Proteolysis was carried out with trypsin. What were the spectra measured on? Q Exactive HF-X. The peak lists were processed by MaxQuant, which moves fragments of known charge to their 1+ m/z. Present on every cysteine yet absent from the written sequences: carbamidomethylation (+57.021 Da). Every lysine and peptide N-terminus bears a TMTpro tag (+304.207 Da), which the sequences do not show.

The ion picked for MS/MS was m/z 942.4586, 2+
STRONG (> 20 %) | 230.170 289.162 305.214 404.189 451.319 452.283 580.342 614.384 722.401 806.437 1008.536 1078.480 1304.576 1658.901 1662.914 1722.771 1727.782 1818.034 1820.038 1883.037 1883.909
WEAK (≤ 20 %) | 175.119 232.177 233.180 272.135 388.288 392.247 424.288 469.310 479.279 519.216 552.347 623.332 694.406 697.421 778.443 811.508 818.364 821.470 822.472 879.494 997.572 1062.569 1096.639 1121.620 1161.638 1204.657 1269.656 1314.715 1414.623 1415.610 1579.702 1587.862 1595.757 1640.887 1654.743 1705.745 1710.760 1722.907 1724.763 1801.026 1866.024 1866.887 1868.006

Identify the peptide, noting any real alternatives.
FQPEPYGLEDDNR
Match confidence: very strong

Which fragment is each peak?
175.12 -> y1, 272.14 -> y2-17, 289.16 -> y2, 305.21 -> cleaved tag, 404.19 -> y3, 424.29 -> a1, 452.28 -> b1, 519.22 -> y4, 552.35 -> a2, 580.34 -> b2, 778.44 -> a4, 806.44 -> b4, 818.36 -> y7, 1078.48 -> y9, 1304.58 -> y11, 1414.62 -> y12-18, 1415.61 -> y12-17, 1595.76 -> b11, 1883.91 -> p

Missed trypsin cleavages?
No missed sites.